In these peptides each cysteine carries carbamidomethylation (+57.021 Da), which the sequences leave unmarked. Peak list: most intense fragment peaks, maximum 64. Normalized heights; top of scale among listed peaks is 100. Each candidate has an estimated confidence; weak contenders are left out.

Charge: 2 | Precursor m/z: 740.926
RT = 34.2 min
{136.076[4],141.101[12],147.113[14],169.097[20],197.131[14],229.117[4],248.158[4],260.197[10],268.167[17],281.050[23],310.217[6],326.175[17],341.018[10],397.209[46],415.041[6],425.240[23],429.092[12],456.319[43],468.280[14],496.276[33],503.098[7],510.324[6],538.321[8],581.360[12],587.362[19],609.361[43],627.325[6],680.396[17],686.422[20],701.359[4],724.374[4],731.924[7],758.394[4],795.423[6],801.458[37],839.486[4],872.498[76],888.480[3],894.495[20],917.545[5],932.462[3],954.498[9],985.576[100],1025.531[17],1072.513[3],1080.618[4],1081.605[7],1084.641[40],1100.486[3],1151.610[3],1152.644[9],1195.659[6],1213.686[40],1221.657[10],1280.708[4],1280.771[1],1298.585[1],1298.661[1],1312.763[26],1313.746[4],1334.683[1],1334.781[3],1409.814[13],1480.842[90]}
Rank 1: APVEVLADVMPVLK
Certainty: 99%
Modified residues: none | Formula: C68H117N15O19S | Calculated mass: 1479.8371 Da | Explained intensity: 81%
Annotated peaks: 141.101 a2, 147.113 y1, 169.097 b2, 197.131 int. PV, 229.117 int. VE, 260.197 y2, 268.167 b3, 397.209 b4, 425.240 int. PVEV, 456.319 y4, 468.280 a5, 496.276 b5, 538.321 int. PVEVL, 587.362 y5, 609.361 b6, 680.396 b7, 686.422 y6, 731.924 precursor-H2O++, 795.423 b8, 801.458 y7, 872.498 y8, 894.495 b9, 985.576 y9, 1025.531 b10, 1084.641 y10, 1195.659 y11-H2O, 1213.686 y11, 1221.657 b12, 1312.763 y12, 1409.814 y13, 1480.842 precursor

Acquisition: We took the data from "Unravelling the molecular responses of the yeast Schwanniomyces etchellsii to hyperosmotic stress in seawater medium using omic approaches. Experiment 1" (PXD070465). Recorded for this sample: organism: Schwanniomyces etchellsii; strain: CECT 11406; material: yeast cells. The peptides come from proteins digested with trypsin. Instrument used: TripleTOF 6600+.